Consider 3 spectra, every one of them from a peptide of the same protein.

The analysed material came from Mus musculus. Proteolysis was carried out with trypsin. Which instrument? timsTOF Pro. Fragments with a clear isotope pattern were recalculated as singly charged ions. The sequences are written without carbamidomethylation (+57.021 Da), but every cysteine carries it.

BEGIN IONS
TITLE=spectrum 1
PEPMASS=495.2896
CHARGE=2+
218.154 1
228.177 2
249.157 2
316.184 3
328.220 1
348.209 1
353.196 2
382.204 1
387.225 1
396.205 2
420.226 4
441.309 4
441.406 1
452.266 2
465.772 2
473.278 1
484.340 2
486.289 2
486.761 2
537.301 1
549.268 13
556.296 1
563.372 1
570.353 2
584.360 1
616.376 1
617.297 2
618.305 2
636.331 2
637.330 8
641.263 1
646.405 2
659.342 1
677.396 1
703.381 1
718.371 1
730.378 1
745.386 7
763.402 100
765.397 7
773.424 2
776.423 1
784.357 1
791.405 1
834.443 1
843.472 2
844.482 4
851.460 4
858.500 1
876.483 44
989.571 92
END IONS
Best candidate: IIK[hydroxyisobutyryl]EAMAK, very likely
What each peak is: [(763.402, "y6"), (989.571, "precursor"), (876.483, "y7"), (549.268, "y5"), (745.386, "y6-18"), (441.309, "b3"), (420.226, "y4"), (570.353, "b4"), (843.472, "b7"), (486.289, "precursor-18(2+)"), (382.204, "y6(2+)"), (328.220, "int(IK[hydroxyisobutyryl])"), (218.154, "y2")]

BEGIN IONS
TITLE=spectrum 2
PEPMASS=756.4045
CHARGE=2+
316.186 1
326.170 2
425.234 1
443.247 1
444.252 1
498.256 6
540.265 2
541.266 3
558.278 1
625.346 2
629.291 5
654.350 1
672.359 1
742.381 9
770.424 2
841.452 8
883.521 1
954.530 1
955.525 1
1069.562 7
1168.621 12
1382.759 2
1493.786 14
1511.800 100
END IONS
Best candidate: EK[hydroxyisobutyryl]VDLVLMHWR, very likely
What each peak is: [(1511.800, "precursor"), (1168.621, "y9"), (742.381, "y5"), (841.452, "y6"), (1069.562, "y8"), (498.256, "y3"), (629.291, "y4"), (326.170, "b2-18"), (770.424, "b6"), (540.265, "b4-18"), (1382.759, "y10"), (425.234, "b3-18"), (955.525, "y7+i"), (316.186, "a2"), (954.530, "y7"), (883.521, "b7"), (443.247, "b3"), (558.278, "b4")]

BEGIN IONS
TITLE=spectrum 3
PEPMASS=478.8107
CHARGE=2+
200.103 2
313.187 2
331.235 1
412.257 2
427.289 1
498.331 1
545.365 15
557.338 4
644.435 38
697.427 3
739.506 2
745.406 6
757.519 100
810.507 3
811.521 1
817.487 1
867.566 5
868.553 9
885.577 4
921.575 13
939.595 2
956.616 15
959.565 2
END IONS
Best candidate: AQIVK[hydroxyisobutyryl]ALK, very likely
What each peak is: [(757.519, "y6"), (644.435, "y5"), (545.365, "y4"), (956.616, "precursor"), (868.553, "y7-17"), (885.577, "y7"), (697.427, "b6"), (810.507, "b7"), (200.103, "b2"), (313.187, "b3"), (412.257, "b4"), (498.331, "int(IVK[hydroxyisobutyryl]A)"), (331.235, "y3"), (427.289, "int(IVK[hydroxyisobutyryl])")]

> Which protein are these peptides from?
DnaJ heat shock protein family (Hsp40) member C13 (Dnajc13, D4AFX7).